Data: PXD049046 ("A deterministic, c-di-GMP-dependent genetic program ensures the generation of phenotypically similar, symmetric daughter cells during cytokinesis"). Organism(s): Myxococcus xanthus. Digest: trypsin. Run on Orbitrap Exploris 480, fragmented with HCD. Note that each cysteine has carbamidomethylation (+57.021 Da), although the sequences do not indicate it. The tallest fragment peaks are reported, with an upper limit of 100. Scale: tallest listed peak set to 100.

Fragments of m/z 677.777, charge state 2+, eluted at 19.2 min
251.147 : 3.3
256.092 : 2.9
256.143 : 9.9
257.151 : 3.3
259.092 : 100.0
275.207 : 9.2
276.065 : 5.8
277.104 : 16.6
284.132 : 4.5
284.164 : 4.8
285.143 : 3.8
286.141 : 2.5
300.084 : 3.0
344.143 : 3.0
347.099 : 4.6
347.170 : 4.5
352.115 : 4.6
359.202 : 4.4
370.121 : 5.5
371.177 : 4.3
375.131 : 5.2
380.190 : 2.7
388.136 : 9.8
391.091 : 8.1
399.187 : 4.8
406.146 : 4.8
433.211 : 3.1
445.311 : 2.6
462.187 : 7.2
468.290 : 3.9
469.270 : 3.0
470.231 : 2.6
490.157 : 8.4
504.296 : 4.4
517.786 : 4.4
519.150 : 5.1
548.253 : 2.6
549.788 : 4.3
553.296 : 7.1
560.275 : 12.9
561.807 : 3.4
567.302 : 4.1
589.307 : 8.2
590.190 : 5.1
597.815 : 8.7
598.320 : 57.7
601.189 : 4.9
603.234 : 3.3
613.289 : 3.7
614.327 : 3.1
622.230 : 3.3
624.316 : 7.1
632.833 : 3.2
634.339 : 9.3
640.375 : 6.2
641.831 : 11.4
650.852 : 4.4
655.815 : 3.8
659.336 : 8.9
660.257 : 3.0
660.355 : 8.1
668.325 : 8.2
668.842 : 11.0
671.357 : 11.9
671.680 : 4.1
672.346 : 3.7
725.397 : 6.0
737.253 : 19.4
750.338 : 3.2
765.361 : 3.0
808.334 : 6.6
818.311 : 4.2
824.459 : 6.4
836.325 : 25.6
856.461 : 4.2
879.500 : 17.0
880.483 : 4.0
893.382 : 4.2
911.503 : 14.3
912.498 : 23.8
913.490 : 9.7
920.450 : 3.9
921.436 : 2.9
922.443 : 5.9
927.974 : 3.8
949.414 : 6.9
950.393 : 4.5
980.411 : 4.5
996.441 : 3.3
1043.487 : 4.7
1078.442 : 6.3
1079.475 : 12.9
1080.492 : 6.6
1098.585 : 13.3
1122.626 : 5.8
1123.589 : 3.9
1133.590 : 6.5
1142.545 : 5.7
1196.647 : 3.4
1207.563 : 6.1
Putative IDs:
- FAQDCDVLEEE, probability 99%
Modifications: only the fixed ones
Elemental formula: C56H83N13O24S
Explained intensity: 30%
Backbone bonds with an ion: 6 of 10
Precursor neutral mass: 1353.539 Da
Specificity: one end was not made by the enzyme
Stretches of unproven order: F1-Q3, D4-C5
Marked peaks: 259.092 is y2-18, 277.104 is y2, 347.170 is b3, 375.131 is CDV internal, 388.136 is y3-18, 391.091 is DCD internal, 406.146 is y3, 490.157 is DCDV internal, 519.150 is QDCD internal, 622.230 is b5, 737.253 is b6, 808.334 is a7, 818.311 is b7-18, 836.325 is b7, 949.414 is b8, 1078.442 is b9